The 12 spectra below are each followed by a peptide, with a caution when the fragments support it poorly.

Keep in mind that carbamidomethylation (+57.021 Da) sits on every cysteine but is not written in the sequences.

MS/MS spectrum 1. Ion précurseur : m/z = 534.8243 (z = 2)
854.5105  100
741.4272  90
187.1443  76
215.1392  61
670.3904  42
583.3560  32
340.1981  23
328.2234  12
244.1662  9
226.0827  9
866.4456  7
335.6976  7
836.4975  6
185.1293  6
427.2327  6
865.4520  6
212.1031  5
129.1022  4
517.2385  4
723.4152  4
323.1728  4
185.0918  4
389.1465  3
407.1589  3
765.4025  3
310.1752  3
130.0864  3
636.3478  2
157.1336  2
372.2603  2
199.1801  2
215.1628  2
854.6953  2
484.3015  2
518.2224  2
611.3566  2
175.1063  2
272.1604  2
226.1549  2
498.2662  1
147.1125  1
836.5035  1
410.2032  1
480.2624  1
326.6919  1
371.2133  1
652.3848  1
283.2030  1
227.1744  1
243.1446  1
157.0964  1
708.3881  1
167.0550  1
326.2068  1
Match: TLIASPNKPK
Estimated probability: 0.99
Organism: Trichoplusia ni
Observed mass: 1067.634 Da
Peak annotations:
854.5105  100 <y8+>
741.4272  90 <y7+>
187.1443  76 <a2+>
215.1392  61 <b2+>
670.3904  42 <y6+>
583.3560  32 <?>
340.1981  23 <int PNK>
328.2234  12 <b3+>
244.1662  9 <y2+>
226.0827  9 <?>
866.4456  7 <?>
335.6976  7 <y6++>
836.4975  6 <y8-H2O+>
185.1293  6 <int IA>
427.2327  6 <int SPNK>
865.4520  6 <?>
212.1031  5 <int PN>
129.1022  4 <y1-H2O+>
517.2385  4 <?>
723.4152  4 <y7-H2O+>
323.1728  4 <?>
185.0918  4 <int SP>
389.1465  3 <?>
407.1589  3 <?>
765.4025  3 <?>
310.1752  3 <?>
130.0864  3 <y1-NH3+>
636.3478  2 <?>
157.1336  2 <int IA-CO>
372.2603  2 <y3+>
199.1801  2 <int LI-CO>
215.1628  2 <?>
854.6953  2 <?>
484.3015  2 <y9++>
518.2224  2 <?>
611.3566  2 <?>
175.1063  2 <?>
272.1604  2 <int IAS>
226.1549  2 <y2-H2O+>
498.2662  1 <?>
147.1125  1 <y1+>
836.5035  1 <?>
410.2032  1 <?>
480.2624  1 <?>
326.6919  1 <y6-H2O++>
371.2133  1 <y7++>
652.3848  1 <y6-H2O+>
283.2030  1 <?>
227.1744  1 <int LI>
243.1446  1 <int NK>
157.0964  1 <int SP-CO>
708.3881  1 <?>
167.0550  1 <?>
326.2068  1 <?>

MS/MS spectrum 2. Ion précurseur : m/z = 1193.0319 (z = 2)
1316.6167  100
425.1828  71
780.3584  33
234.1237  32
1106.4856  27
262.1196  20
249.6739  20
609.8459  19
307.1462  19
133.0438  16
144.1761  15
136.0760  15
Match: NFYASEDLEPIYYSTGEVCK
Estimated probability: 0.90
Observed mass: 2384.049 Da
Peak annotations:
1316.6167  100 <y11+>
425.1828  71 <b3+>
780.3584  33 <y7+>
234.1237  32 <a2+>
1106.4856  27 <y9+>
262.1196  20 <b2+>
249.6739  20 <?>
609.8459  19 <?>
307.1462  19 <y2+>
133.0438  16 <immonium C(cam)>
144.1761  15 <?>
136.0760  15 <immonium Y>

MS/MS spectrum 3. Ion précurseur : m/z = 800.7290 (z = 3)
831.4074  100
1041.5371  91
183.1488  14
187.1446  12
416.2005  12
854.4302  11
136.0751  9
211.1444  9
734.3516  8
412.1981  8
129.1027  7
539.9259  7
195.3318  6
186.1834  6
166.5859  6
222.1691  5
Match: IGDTQEPIYENVPLPWQSEGK
Estimated probability: 0.60
Observed mass: 2399.165 Da
Peak annotations:
831.4074  100 <y7+>
1041.5371  91 <y9+>
183.1488  14 <int PI-CO>
187.1446  12 <?>
416.2005  12 <y7++>
854.4302  11 <b8+>
136.0751  9 <immonium Y>
211.1444  9 <int PI>
734.3516  8 <y6+>
412.1981  8 <int PWQ>
129.1027  7 <y1-H2O+>
539.9259  7 <?>
195.3318  6 <?>
186.1834  6 <?>
166.5859  6 <?>
222.1691  5 <?>

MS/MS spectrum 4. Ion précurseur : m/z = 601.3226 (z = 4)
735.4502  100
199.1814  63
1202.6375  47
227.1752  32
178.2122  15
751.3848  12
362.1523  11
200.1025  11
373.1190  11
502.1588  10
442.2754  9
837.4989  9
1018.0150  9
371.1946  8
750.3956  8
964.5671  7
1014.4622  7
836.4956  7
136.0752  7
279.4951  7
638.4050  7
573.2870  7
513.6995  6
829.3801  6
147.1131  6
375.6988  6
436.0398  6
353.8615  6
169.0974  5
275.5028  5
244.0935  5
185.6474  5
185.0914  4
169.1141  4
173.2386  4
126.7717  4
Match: LIAAGASLSHTDTAEQTPLVHAAK
Estimated probability: 0.90
Observed mass: 2401.261 Da
Peak annotations:
735.4502  100 <y7+>
199.1814  63 <a2+>
1202.6375  47 <?>
227.1752  32 <b2+>
178.2122  15 <?>
751.3848  12 <?>
362.1523  11 <?>
200.1025  11 <int AAG>
373.1190  11 <?>
502.1588  10 <?>
442.2754  9 <?>
837.4989  9 <?>
1018.0150  9 <?>
371.1946  8 <?>
750.3956  8 <?>
964.5671  7 <y9+>
1014.4622  7 <?>
836.4956  7 <y8+>
136.0752  7 <?>
279.4951  7 <?>
638.4050  7 <y6+>
573.2870  7 <?>
513.6995  6 <?>
829.3801  6 <?>
147.1131  6 <y1+>
375.6988  6 <?>
436.0398  6 <?>
353.8615  6 <?>
169.0974  5 <?>
275.5028  5 <?>
244.0935  5 <?>
185.6474  5 <?>
185.0914  4 <?>
169.1141  4 <?>
173.2386  4 <?>
126.7717  4 <?>

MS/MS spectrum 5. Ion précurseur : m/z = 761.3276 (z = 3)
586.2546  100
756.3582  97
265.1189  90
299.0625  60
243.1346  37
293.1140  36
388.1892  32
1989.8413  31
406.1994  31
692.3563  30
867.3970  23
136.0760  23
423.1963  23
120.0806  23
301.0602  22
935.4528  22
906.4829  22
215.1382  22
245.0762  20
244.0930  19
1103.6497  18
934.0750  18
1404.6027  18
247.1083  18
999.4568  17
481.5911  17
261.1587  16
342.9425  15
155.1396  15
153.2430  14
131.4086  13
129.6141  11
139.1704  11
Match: EYLEFLDDEEDQGIYM[+15.9949]EK
Estimated probability: 0.90
Observed mass: 2280.961 Da
Peak annotations:
586.2546  100 <y4+>
756.3582  97 <y6+>
265.1189  90 <a2+>
299.0625  60 <?>
243.1346  37 <int LE>
293.1140  36 <b2+>
388.1892  32 <b3-H2O+>
1989.8413  31 <y16+>
406.1994  31 <b3+>
692.3563  30 <?>
867.3970  23 <y7-NH3+>
136.0760  23 <immonium Y>
423.1963  23 <y3+>
120.0806  23 <immonium F>
301.0602  22 <?>
935.4528  22 <y8-CH4SO+>
906.4829  22 <?>
215.1382  22 <int LE-CO>
245.0762  20 <int DE>
244.0930  19 <int DQ>
1103.6497  18 <?>
934.0750  18 <?>
1404.6027  18 <?>
247.1083  18 <?>
999.4568  17 <y8+>
481.5911  17 <?>
261.1587  16 <int FL>
342.9425  15 <?>
155.1396  15 <?>
153.2430  14 <?>
131.4086  13 <?>
129.6141  11 <?>
139.1704  11 <?>

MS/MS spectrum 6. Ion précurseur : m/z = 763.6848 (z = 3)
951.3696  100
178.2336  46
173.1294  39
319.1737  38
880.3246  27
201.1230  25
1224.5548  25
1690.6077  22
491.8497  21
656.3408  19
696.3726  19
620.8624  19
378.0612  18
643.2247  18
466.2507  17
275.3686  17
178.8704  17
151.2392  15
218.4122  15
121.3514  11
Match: ERAPELYQTLHADDESDGSR
Estimated probability: 0.60
Observed mass: 2288.033 Da
Peak annotations:
951.3696  100 <y9+>
178.2336  46 <?>
173.1294  39 <?>
319.1737  38 <y3+>
880.3246  27 <y8+>
201.1230  25 <?>
1224.5548  25 <?>
1690.6077  22 <?>
491.8497  21 <?>
656.3408  19 <?>
696.3726  19 <b6+>
620.8624  19 <?>
378.0612  18 <?>
643.2247  18 <?>
466.2507  17 <?>
275.3686  17 <?>
178.8704  17 <?>
151.2392  15 <?>
218.4122  15 <?>
121.3514  11 <?>

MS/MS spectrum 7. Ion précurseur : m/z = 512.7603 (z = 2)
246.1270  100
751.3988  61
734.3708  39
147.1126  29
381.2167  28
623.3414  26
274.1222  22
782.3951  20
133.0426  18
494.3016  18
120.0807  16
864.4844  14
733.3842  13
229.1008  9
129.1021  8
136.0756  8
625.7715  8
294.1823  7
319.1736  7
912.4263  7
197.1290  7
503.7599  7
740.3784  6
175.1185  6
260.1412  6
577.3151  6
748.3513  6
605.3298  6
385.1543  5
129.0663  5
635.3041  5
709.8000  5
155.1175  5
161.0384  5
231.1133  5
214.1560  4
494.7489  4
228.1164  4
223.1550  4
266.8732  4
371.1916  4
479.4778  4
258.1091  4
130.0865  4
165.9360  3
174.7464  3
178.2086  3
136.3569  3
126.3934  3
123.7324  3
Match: CLQEISFK
Estimated probability: 0.99
Observed mass: 1023.506 Da
Peak annotations:
246.1270  100 <a2+>
751.3988  61 <y6+>
734.3708  39 <y6-NH3+>
147.1126  29 <y1+>
381.2167  28 <y3+>
623.3414  26 <y5+>
274.1222  22 <b2+>
782.3951  20 <?>
133.0426  18 <a1+>
494.3016  18 <y4+>
120.0807  16 <immonium F>
864.4844  14 <y7+>
733.3842  13 <y6-H2O+>
229.1008  9 <?>
129.1021  8 <y1-H2O+>
136.0756  8 <?>
625.7715  8 <?>
294.1823  7 <y2+>
319.1736  7 <?>
912.4263  7 <?>
197.1290  7 <?>
503.7599  7 <prec-H2O++>
740.3784  6 <?>
175.1185  6 <?>
260.1412  6 <?>
577.3151  6 <?>
748.3513  6 <?>
605.3298  6 <y5-H2O+>
385.1543  5 <b3-NH3+>
129.0663  5 <?>
635.3041  5 <?>
709.8000  5 <?>
155.1175  5 <?>
161.0384  5 <?>
231.1133  5 <?>
214.1560  4 <?>
494.7489  4 <?>
228.1164  4 <?>
223.1550  4 <?>
266.8732  4 <?>
371.1916  4 <int LQE>
479.4778  4 <?>
258.1091  4 <int QE>
130.0865  4 <y1-NH3+>
165.9360  3 <?>
174.7464  3 <?>
178.2086  3 <?>
136.3569  3 <?>
126.3934  3 <?>
123.7324  3 <?>

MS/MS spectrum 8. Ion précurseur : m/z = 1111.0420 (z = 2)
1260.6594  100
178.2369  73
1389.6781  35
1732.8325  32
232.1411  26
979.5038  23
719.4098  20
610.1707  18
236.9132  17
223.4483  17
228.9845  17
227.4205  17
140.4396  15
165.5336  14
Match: GFNAVDEVEPAISVTFTPDGR
Estimated probability: 0.90
Organism: Trichoplusia ni
Observed mass: 2220.069 Da
Peak annotations:
1260.6594  100 <y12+>
178.2369  73 <?>
1389.6781  35 <y13+>
1732.8325  32 <y16+>
232.1411  26 <y2+>
979.5038  23 <y9+>
719.4098  20 <?>
610.1707  18 <?>
236.9132  17 <?>
223.4483  17 <?>
228.9845  17 <?>
227.4205  17 <?>
140.4396  15 <?>
165.5336  14 <?>

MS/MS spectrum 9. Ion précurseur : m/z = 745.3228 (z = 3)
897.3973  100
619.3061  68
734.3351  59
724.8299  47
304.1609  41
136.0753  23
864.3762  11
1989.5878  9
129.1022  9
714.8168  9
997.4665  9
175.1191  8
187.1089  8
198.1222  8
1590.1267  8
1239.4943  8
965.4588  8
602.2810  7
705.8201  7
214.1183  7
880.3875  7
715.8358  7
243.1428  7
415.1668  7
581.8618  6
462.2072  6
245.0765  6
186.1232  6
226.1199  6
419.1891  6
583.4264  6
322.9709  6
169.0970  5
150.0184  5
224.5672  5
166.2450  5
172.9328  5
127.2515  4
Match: NKYDVDEMENVYDTVDER
Estimated probability: 0.90
Observed mass: 2232.947 Da
Peak annotations:
897.3973  100 <y7+>
619.3061  68 <y5+>
734.3351  59 <y6+>
724.8299  47 <?>
304.1609  41 <y2+>
136.0753  23 <immonium Y>
864.3762  11 <b7+>
1989.5878  9 <?>
129.1022  9 <?>
714.8168  9 <?>
997.4665  9 <?>
175.1191  8 <y1+>
187.1089  8 <?>
198.1222  8 <?>
1590.1267  8 <?>
1239.4943  8 <?>
965.4588  8 <?>
602.2810  7 <y5-NH3+>
705.8201  7 <?>
214.1183  7 <int NV>
880.3875  7 <?>
715.8358  7 <?>
243.1428  7 <b2+>
415.1668  7 <?>
581.8618  6 <?>
462.2072  6 <?>
245.0765  6 <int DE>
186.1232  6 <int NV-CO>
226.1199  6 <b2-NH3+>
419.1891  6 <y3+>
583.4264  6 <?>
322.9709  6 <?>
169.0970  5 <?>
150.0184  5 <?>
224.5672  5 <?>
166.2450  5 <?>
172.9328  5 <?>
127.2515  4 <?>

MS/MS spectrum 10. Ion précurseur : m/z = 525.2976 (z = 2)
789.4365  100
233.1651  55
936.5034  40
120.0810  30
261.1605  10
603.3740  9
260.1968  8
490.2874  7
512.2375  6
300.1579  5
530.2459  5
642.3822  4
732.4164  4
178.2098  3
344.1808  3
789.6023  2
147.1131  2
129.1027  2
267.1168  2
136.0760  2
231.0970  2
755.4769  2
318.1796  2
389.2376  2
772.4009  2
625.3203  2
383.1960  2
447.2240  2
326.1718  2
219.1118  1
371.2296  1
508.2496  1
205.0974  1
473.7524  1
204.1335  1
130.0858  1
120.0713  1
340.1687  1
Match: LFGELTELK
Estimated probability: 0.99
Observed mass: 1048.581 Da
Peak annotations:
789.4365  100 <y7+>
233.1651  55 <a2+>
936.5034  40 <y8+>
120.0810  30 <immonium F>
261.1605  10 <b2+>
603.3740  9 <y5+>
260.1968  8 <y2+>
490.2874  7 <y4+>
512.2375  6 <?>
300.1579  5 <int GEL>
530.2459  5 <?>
642.3822  4 <?>
732.4164  4 <y6+>
178.2098  3 <?>
344.1808  3 <int ELT>
789.6023  2 <?>
147.1131  2 <y1+>
129.1027  2 <y1-H2O+>
267.1168  2 <?>
136.0760  2 <?>
231.0970  2 <int TE>
755.4769  2 <?>
318.1796  2 <b3+>
389.2376  2 <y3+>
772.4009  2 <?>
625.3203  2 <?>
383.1960  2 <?>
447.2240  2 <b4+>
326.1718  2 <int ELT-H2O>
219.1118  1 <?>
371.2296  1 <y3-H2O+>
508.2496  1 <?>
205.0974  1 <int FG>
473.7524  1 <?>
204.1335  1 <?>
130.0858  1 <y1-NH3+>
120.0713  1 <?>
340.1687  1 <?>

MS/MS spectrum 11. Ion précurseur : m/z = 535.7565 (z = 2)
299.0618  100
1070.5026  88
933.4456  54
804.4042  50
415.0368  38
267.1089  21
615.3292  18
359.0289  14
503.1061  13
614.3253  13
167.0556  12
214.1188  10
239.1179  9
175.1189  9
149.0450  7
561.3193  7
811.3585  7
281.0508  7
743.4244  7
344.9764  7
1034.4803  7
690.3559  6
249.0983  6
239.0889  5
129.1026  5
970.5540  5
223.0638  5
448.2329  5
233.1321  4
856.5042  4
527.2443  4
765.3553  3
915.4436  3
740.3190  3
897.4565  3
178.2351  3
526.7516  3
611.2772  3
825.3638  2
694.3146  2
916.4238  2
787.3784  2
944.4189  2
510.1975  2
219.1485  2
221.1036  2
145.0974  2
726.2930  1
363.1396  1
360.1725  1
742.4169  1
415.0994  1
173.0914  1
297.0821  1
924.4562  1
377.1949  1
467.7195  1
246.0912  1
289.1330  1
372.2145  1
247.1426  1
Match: HENELAAMR
Estimated probability: 0.99
Organism: Trichoplusia ni
Observed mass: 1069.498 Da
Peak annotations:
299.0618  100 <?>
1070.5026  88 <prec+>
933.4456  54 <y8+>
804.4042  50 <y7+>
415.0368  38 <?>
267.1089  21 <b2+>
615.3292  18 <?>
359.0289  14 <?>
503.1061  13 <?>
614.3253  13 <?>
167.0556  12 <?>
214.1188  10 <?>
239.1179  9 <?>
175.1189  9 <y1+>
149.0450  7 <?>
561.3193  7 <y5+>
811.3585  7 <?>
281.0508  7 <?>
743.4244  7 <?>
344.9764  7 <?>
1034.4803  7 <?>
690.3559  6 <y6+>
249.0983  6 <b2-H2O+>
239.0889  5 <?>
129.1026  5 <?>
970.5540  5 <?>
223.0638  5 <?>
448.2329  5 <y4+>
233.1321  4 <?>
856.5042  4 <?>
527.2443  4 <prec-NH3++>
765.3553  3 <b7+>
915.4436  3 <y8-H2O+>
740.3190  3 <?>
897.4565  3 <?>
178.2351  3 <?>
526.7516  3 <prec-H2O++>
611.2772  3 <?>
825.3638  2 <?>
694.3146  2 <b6+>
916.4238  2 <y8-NH3+>
787.3784  2 <y7-NH3+>
944.4189  2 <?>
510.1975  2 <b4+>
219.1485  2 <?>
221.1036  2 <?>
145.0974  2 <?>
726.2930  1 <?>
363.1396  1 <b3-H2O+>
360.1725  1 <y3-NH3+>
742.4169  1 <?>
415.0994  1 <?>
173.0914  1 <?>
297.0821  1 <?>
924.4562  1 <?>
377.1949  1 <y3+>
467.7195  1 <?>
246.0912  1 <?>
289.1330  1 <y2-NH3+>
372.2145  1 <?>
247.1426  1 <?>

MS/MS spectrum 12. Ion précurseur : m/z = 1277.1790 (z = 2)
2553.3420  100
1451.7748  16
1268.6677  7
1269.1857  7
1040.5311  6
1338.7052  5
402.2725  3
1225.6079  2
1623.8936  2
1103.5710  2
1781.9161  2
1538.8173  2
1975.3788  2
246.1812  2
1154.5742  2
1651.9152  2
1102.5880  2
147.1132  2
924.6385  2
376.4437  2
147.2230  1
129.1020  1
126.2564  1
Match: VIAGEDREAVGQLISIENQEGVVK
Estimated probability: 0.90
Observed mass: 2552.343 Da
Peak annotations:
2553.3420  100 <prec+>
1451.7748  16 <b14+>
1268.6677  7 <prec-NH3++>
1269.1857  7 <?>
1040.5311  6 <b10+>
1338.7052  5 <b13+>
402.2725  3 <y4+>
1225.6079  2 <b12+>
1623.8936  2 <?>
1103.5710  2 <?>
1781.9161  2 <?>
1538.8173  2 <b15+>
1975.3788  2 <?>
246.1812  2 <y2+>
1154.5742  2 <b22++>
1651.9152  2 <b16+>
1102.5880  2 <y10+>
147.1132  2 <y1+>
924.6385  2 <?>
376.4437  2 <?>
147.2230  1 <?>
129.1020  1 <y1-H2O+>
126.2564  1 <?>

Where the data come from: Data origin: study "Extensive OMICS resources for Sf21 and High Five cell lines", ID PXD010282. The study's record names Spodoptera frugiperda and Trichoplusia ni. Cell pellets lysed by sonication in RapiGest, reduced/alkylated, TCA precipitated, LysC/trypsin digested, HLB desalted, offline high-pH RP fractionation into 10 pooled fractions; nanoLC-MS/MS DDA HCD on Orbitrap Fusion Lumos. Proteins were cut into peptides with trypsin. Charge deconvolution was applied to those fragments whose charge was readable.